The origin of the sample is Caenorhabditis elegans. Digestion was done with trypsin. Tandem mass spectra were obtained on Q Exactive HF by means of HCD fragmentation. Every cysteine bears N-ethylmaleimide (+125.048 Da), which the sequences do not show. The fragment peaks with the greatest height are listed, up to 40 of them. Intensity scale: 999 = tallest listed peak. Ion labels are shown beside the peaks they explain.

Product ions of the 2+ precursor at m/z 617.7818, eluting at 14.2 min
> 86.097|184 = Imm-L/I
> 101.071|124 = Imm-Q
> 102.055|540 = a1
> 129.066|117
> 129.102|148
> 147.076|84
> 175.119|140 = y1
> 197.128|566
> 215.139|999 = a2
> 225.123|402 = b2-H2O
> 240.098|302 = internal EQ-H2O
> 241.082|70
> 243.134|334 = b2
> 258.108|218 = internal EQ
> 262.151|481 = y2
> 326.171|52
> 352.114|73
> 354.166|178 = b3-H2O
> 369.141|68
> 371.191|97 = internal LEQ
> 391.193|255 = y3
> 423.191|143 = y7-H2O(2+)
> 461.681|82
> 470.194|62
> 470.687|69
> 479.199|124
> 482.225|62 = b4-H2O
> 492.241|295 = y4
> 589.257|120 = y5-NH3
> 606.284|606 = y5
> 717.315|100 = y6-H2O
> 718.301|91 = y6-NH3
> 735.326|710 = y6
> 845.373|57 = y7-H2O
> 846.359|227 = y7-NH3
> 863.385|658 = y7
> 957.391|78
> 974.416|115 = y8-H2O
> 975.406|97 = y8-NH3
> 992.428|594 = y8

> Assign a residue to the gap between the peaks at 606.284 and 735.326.
A gap of 129.042 fits glutamate (E), residue mass 129.043.

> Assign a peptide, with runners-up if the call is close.
ELEQENTESR 0.99

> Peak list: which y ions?
y1, y2, y3, y4, y5, y6, y7 and y8.